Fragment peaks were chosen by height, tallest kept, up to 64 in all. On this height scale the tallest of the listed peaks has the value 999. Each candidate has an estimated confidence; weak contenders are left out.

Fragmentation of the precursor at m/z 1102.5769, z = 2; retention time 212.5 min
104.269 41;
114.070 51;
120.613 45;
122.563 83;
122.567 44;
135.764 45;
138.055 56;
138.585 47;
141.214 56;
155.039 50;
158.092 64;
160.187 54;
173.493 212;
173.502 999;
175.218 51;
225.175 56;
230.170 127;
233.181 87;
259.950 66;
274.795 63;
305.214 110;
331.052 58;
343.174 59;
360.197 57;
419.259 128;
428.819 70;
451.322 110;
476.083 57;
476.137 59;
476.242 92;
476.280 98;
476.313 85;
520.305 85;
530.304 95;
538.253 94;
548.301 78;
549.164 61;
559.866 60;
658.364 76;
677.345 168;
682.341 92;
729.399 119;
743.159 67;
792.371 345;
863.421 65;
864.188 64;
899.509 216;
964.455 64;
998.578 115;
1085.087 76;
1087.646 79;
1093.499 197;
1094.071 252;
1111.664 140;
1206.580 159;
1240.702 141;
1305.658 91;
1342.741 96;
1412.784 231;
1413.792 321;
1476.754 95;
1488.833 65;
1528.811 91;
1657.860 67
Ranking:
1) [+304.2071]-NEEDATELVGLAQAVNAR (confidence 99%)
Mods: a TMTpro tag on the N-terminus
Elemental formula: C86[13C]7H155N25[15N]2O34
Calculated mass: 2203.1405 Da
Precursor error: -0.6 ppm
Explained intensity: 46%
Bonds covered: 12 of 17
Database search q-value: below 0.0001
Organism: Mus musculus
Neutral mass: 2203.139 Da
Order not fixed by the main ion series: A5-T6, G10-L11, A14-V15, N16-R18
Peak annotations:
792.371 b4
1413.792 y14+i
1094.071 p-NH3²⁺
1412.784 y14
899.509 y9
1093.499 b7
677.345 b3
1206.580 b8
1240.702 y12
1111.664 y11
419.259 b1
729.399 y7
998.578 y10
305.214 whole tag
530.304 y5
1305.658 b9
520.305 a2
548.301 b2
658.364 y6
158.092 y1-NH3
964.455 b6
343.174 y3-NH3
360.197 y3

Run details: The sample is from Mus musculus. Proteins were cut into peptides with trypsin. Acquisition: HCD on Orbitrap Fusion.